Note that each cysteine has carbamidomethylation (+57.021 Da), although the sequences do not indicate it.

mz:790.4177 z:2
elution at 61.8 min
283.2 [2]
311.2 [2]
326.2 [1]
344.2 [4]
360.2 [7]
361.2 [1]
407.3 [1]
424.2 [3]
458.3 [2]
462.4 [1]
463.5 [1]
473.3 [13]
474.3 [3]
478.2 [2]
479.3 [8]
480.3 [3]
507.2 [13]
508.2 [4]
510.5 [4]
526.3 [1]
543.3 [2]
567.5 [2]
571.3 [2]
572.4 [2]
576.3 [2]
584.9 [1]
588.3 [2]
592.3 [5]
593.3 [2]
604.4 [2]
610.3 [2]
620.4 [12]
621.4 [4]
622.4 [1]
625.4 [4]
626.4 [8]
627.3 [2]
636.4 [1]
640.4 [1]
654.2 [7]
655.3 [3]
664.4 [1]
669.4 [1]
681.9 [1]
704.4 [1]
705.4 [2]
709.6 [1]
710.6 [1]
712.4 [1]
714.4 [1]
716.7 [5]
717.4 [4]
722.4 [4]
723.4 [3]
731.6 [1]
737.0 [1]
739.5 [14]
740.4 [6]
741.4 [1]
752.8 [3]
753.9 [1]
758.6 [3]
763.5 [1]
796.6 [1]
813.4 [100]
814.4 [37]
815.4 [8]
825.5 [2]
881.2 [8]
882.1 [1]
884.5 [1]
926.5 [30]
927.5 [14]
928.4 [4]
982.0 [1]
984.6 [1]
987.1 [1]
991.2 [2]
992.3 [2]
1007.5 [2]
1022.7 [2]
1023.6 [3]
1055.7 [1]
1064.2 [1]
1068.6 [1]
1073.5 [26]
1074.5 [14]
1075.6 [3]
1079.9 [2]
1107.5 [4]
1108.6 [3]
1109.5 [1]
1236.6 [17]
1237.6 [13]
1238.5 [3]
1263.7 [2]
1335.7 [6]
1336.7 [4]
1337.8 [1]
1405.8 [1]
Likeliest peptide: FPVYFLPQDGVAAR
Match confidence: high
Molecular formula: C76H110N18O19 | Precursor mass error: +0.9 ppm | Intensity explained: 66% | Backbone bonds with an ion: 7 of 13 | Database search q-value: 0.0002 | Protein: Nicalin (TCDM_01274, V5BPU6) | Residues the ladder does not order: F1-P2, P7-Q8, G10-R14
Marked peaks: {"y5": 473.3, "y6": 588.3, "y8": 813.4, "y9": 926.5, "y10": 1073.5, "y11": 1236.6, "y12": 1335.7, "b3": 344.2, "b4": 507.2, "b5": 654.2, "b9": 1107.5, "y6-17": 571.3, "a4": 479.3, "a5": 626.4, "a6": 739.5, "y5 13C": 474.3, "b4 13C": 508.2, "b5 13C": 655.3, "y8 13C": 814.4, "y9 13C": 927.5, "y10 13C": 1074.5, "b9 13C": 1108.6, "y11 13C": 1237.6, "y12 13C": 1336.7}

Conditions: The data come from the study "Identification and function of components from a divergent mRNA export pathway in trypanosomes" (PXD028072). Sample species: Trypanosoma cruzi Dm28c. Sample details: strain: Dm28c; genotype: wild type. Cleaved with trypsin. Spectrometer: LTQ Orbitrap XL ETD. MS2 resolution: low (0.5 m/z tolerance).